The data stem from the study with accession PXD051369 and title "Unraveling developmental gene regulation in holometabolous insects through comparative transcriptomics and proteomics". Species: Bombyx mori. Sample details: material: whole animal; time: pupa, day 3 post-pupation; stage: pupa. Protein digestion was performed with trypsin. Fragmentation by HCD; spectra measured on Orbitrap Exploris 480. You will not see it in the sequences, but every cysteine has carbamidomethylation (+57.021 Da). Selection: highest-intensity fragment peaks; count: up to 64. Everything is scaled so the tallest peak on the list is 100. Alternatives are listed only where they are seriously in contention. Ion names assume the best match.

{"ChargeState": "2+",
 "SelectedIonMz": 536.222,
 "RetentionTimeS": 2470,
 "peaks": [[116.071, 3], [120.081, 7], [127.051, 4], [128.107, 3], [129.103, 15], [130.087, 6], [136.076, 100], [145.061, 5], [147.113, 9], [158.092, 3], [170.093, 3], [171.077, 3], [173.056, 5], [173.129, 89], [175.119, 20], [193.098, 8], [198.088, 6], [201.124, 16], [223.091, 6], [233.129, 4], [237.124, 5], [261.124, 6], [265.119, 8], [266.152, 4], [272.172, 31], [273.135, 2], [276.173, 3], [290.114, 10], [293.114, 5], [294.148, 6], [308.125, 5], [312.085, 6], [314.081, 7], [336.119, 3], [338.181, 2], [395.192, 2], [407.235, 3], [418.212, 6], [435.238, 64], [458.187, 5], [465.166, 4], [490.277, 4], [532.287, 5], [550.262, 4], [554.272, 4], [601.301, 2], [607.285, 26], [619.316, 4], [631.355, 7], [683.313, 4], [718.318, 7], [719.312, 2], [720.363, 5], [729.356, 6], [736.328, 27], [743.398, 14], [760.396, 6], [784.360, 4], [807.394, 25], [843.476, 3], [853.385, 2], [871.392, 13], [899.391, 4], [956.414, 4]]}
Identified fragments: Imm-Y (136.076), a2 (145.061), y1-NH3 (158.092), b2 (173.056), y1 (175.119), PY-CO internal (233.129), PY internal (261.124), YE-CO internal (265.119), YE internal (293.114), a3 (308.125), b3 (336.119), y2 (338.181), y3-NH3 (418.212), y3 (435.238), b4 (465.166), y4 (550.262), y5 (607.285), y6-H2O (718.318), y6 (736.328), y7 (899.391), y8 (956.414)
Ranked matches:
* N[+0.9840]GYEGDPYR	99%
Monoisotopic mass: 1070.4305 Da | Share of listed intensity explained: 46% | Bonds covered: 8 of 8 | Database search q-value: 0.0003 | Organism: Bombyx mori | Residues the ladder does not order: none